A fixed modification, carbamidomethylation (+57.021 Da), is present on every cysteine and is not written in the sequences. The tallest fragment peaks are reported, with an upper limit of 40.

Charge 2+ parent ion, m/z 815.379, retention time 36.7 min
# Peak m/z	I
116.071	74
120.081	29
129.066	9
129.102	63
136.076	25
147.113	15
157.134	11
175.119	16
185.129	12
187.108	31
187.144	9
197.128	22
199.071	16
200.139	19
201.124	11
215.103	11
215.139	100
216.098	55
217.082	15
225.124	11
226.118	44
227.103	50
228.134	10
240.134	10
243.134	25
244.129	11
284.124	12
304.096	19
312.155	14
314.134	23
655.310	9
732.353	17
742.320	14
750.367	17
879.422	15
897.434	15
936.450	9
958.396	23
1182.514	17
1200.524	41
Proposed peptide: EISEKYFGMDVSQP (0.90)
Modified residues: none
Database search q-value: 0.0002
Species: Roseburia intestinalis
Observed mass: 1628.743 Da
Fragment ions:
y1	116.07
y2	244.13
b2	243.13
b6	750.37
b7	897.43
b10	1200.52
y2-H2O	226.12
y2-NH3	227.10
y3-NH3	314.13
b2-H2O	225.12
b3-H2O	312.16
b6-H2O	732.35
b7-H2O	879.42
b8-H2O	936.45
b10-H2O	1182.51
a2	215.14
VS internal	187.11
SE-H2O internal	199.07
IS internal	201.12
DV internal	215.10
SQ internal	216.10
SE internal	217.08
GMD internal	304.10
Imm-F	120.08
Imm-Y	136.08

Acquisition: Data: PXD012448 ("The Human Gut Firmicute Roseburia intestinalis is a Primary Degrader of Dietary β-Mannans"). The analysed material came from Roseburia intestinalis L1-82. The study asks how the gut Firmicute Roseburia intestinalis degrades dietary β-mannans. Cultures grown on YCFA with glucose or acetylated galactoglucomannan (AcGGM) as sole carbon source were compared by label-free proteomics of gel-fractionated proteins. Experimental condition: strain: L1-82; genome: PRJNA30005; medium: YCFA with 0.5% acetylated galactoglucomannan; time: mid-exponential phase. The proteins underwent trypsin digestion. The measurements used Q Exactive as the mass spectrometer and HCD for fragmentation.